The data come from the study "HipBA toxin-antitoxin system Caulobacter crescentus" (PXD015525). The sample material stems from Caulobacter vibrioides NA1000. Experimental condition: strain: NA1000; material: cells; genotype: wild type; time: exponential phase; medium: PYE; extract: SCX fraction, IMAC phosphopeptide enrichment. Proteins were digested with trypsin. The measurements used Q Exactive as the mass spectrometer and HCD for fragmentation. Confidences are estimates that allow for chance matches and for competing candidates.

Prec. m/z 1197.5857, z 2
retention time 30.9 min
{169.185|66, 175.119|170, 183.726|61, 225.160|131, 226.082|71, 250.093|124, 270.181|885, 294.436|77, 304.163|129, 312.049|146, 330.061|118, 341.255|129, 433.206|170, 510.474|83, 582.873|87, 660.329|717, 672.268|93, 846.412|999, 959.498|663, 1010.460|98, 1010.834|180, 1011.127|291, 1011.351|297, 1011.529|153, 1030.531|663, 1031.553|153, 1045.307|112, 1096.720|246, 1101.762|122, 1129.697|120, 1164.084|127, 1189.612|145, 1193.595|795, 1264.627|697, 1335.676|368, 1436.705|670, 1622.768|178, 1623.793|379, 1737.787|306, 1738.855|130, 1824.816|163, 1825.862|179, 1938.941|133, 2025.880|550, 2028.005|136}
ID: GVLVSNSDGETAAYALWNLEER
Confidence in the match: very strong
Calculated monoisotopic mass: 2393.1499 Da
Precursor error: +2.9 ppm
Share of listed intensity explained: 66%
Bond coverage: 16 of 21
Taxon: Caulobacter vibrioides
Order not fixed by the main ion series: G1-L3, S5-N6, G9-E10, N18-L19
Assignments: 175.119 is y1+ | 270.181 is b3+ | 304.163 is y2+ | 433.206 is y3+ | 660.329 is y5+ | 846.412 is y6+ | 959.498 is y7+ | 1030.531 is y8+ | 1193.595 is y9+ | 1264.627 is y10+ | 1335.676 is y11+ | 1436.705 is y12+ | 1622.768 is y14+ | 1737.787 is y15+ | 1824.816 is y16+ | 2025.880 is y18+